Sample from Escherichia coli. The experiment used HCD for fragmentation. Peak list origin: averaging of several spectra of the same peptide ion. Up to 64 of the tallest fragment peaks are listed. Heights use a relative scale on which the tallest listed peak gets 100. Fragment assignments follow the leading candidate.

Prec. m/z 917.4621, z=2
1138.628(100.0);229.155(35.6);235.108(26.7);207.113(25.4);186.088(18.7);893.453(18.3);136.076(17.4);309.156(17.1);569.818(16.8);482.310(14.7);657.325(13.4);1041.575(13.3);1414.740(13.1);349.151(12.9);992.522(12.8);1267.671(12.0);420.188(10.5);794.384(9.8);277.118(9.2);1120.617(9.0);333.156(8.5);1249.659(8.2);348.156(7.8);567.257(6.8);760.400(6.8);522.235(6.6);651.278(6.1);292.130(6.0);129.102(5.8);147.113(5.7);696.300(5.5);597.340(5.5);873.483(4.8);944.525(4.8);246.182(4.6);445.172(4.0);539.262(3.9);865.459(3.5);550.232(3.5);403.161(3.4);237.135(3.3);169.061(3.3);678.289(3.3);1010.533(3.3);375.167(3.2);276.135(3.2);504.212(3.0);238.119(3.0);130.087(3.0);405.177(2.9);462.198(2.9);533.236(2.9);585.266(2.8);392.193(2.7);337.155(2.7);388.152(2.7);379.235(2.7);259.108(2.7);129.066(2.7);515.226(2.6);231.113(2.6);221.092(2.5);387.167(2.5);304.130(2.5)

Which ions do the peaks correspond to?
147.113 -> y(1), 246.182 -> y(2), 482.310 -> y(4), 597.340 -> y(5), 760.400 -> y(6), 873.483 -> y(7), 944.525 -> y(8), 1041.575 -> y(9), 1138.628 -> y(10), 569.818 -> y(10)^2+, 1267.671 -> y(11), 1414.740 -> y(12), 235.108 -> b(2), 292.130 -> b(3), 420.188 -> b(4), 567.257 -> b(5), 696.300 -> b(6), 129.102 -> y(1)-18, 130.087 -> y(1)-17, 229.155 -> y(2)-17, 1120.617 -> y(10)-18, 1249.659 -> y(11)-18, 403.161 -> b(4)-17, 550.232 -> b(5)-17, 678.289 -> b(6)-18, 207.113 -> a(2), 392.193 -> a(4), 539.262 -> a(5), 186.088 -> internal GQ, 221.092 -> internal YG, 237.135 -> internal HV, 259.108 -> internal FE-18, 276.135 -> internal QF, 277.118 -> internal FE, 333.156 -> internal GQF, 349.151 -> internal YGQ, 379.235 -> internal PPAL, 387.167 -> internal QFE-18, 405.177 -> internal QFE, 462.198 -> internal GQFE, 515.226 -> internal YDHV, 657.325 -> internal PPALYD, 136.076 -> imm. Y

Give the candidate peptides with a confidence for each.
AYGQFEPPALYDHVVK [99%]

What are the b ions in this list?
b2, b3, b4, b5 and b6.